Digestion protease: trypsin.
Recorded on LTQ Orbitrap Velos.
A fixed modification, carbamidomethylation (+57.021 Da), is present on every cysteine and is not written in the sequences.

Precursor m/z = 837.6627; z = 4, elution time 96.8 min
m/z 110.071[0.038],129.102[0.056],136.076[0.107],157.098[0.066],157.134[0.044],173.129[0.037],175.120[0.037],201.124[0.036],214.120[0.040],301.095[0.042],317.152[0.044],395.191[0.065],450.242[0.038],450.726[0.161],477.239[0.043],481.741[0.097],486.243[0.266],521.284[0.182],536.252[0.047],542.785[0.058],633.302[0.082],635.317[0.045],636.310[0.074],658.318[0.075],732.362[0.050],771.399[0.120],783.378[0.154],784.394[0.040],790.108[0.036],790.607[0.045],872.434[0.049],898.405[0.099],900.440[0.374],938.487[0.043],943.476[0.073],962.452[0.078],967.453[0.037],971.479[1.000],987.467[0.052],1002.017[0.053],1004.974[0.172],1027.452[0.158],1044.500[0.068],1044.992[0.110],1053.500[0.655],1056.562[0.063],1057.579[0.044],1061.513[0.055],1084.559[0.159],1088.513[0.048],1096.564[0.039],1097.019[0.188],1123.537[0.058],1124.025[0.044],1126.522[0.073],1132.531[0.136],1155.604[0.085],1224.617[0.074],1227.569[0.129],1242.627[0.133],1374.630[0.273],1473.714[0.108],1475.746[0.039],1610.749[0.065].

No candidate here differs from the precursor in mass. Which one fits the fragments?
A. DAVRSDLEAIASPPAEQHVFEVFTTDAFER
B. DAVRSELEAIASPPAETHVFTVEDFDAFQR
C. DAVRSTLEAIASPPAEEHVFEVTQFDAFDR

Answer: B (DAVRSELEAIASPPAETHVFTVEDFDAFQR).

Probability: 0.99
Fragment assignments: 110.07 imm H | 173.13 TV-CO internal | 175.12 y1 | 201.12 TV internal | 395.19 PPAE internal | 450.24 y3 | 450.73 b8++ | 477.24 b9-H2O++ | 486.24 b9++ | 521.28 y4 | 542.79 b10++ | 633.30 PPAETH internal | 635.32 PAETHV internal | 636.31 y5 | 658.32 b6 | 771.40 b7 | 783.38 y6 | 898.41 y7 | 900.44 b8 | 971.48 b9 | 1004.97 y17++ | 1027.45 y8 | 1044.50 y18-H2O++ | 1044.99 y18-NH3++ | 1053.50 y18++ | 1056.56 a10 | 1084.56 b10 | 1088.51 y19-NH3++ | 1097.02 y19++ | 1123.54 y20-H2O++ | 1124.03 y20-NH3++ | 1126.52 y9 | 1132.53 y20++ | 1155.60 b11 | 1227.57 y10 | 1242.63 b12 | 1374.63 y11 | 1473.71 y12 | 1610.75 y13